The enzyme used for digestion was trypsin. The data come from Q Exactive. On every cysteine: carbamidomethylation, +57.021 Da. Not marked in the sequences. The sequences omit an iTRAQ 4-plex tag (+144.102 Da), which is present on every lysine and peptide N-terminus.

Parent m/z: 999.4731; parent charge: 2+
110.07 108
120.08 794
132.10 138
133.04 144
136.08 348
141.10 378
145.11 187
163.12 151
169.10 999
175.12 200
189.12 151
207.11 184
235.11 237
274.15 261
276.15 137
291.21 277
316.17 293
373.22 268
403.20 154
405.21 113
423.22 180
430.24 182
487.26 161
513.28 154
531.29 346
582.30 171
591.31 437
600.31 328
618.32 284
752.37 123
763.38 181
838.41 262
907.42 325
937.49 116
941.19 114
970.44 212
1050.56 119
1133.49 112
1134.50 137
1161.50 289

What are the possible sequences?
EVGTSYGCYFVPAFSGL 0.99

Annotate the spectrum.
immonium F (120.08); y(1) (132.10); immonium C(cam) (133.04); immonium Y (136.08); int. PA-CO (141.10); tag ion (145.11); int. PA (169.10); y(2) (189.12); int. FS-CO (207.11); int. FS (235.11); b(1) (274.15); y(3) (276.15); int. PAF (316.17); b(2) (373.22); int. PAFS (403.20); y(4)-H2O (405.21); y(4) (423.22); b(3) (430.24); b(4)-H2O (513.28); b(4) (531.29); y(6) (591.31); b(5)-H2O (600.31); b(5) (618.32); b(6)-H2O (763.38); b(7) (838.41); b(9) (1161.50)

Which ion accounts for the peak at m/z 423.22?
m/z 423.22 corresponds to y(4), i.e. the last 4 residues (FSGL), charge 1+.

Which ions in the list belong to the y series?
y1, y2, y3, y4 and y6.

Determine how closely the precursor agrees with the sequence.
Expected m/z 999.4754; deviation -2.3 ppm.